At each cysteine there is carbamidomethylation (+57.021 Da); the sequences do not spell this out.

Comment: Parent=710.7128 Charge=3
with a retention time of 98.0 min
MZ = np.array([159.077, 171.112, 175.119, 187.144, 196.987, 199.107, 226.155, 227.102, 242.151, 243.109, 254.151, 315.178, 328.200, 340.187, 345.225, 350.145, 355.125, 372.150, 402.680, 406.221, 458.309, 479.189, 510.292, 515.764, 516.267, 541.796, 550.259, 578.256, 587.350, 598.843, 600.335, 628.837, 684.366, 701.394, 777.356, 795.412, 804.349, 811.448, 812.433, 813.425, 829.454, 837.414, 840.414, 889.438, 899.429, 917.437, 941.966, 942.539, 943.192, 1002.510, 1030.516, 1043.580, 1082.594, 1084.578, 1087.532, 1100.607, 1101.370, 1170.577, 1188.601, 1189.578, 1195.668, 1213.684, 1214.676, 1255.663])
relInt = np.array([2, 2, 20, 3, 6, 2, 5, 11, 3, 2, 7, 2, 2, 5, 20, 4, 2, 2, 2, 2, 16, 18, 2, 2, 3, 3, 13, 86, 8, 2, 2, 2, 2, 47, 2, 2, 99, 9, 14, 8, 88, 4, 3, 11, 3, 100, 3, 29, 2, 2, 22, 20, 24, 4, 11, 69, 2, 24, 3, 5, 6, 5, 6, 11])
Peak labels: 175.119 is y1 +R, 345.225 is y3 +GI, 458.309 is y4 +L, 587.350 is y5 +E, 701.394 is y6 +N, 829.454 is y7 +Q, 942.539 is y8 +I, 1043.580 is y9 +T, 1100.607 is y10 +G, 1213.684 is y11 +L, 350.145 is b3 +[+26.0157]-HGE, 479.189 is b4 +E, 578.256 is b5 +V, 804.349 is b7 +PE, 402.680 is b7^2, 917.437 is b8 +L, 1030.516 is b9 +L, 515.764 is b9^2, 1087.532 is b10 +G, 1188.601 is b11 +T, 328.200 is y3-17, 684.366 is y6-17, 811.448 is y7-18, 812.433 is y7-17, 406.221 is y7-18^2, 1082.594 is y10-18, 541.796 is y10-18^2, 1195.668 is y11-18, 598.843 is y11-17^2, 899.429 is b8-18, 1170.577 is b11-18, 550.259 is a5, 889.438 is a8, 159.077 is internal GT, 171.112 is internal LG, 199.107 is internal PE-28, 227.102 is internal PE, 242.151 is internal IQ, 243.109 is internal QN, 340.187 is internal PEL, 372.150 is internal QNE, 510.292 is internal PELLG
Proposed sequence: [+26.0157]-HGEEVPELLGTIQNELGIR
Estimated confidence: 0.70

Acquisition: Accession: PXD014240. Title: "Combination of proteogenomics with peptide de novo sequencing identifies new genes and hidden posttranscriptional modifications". In terms of species, the sample is from Sordaria macrospora. The proteins were cleaved with trypsin.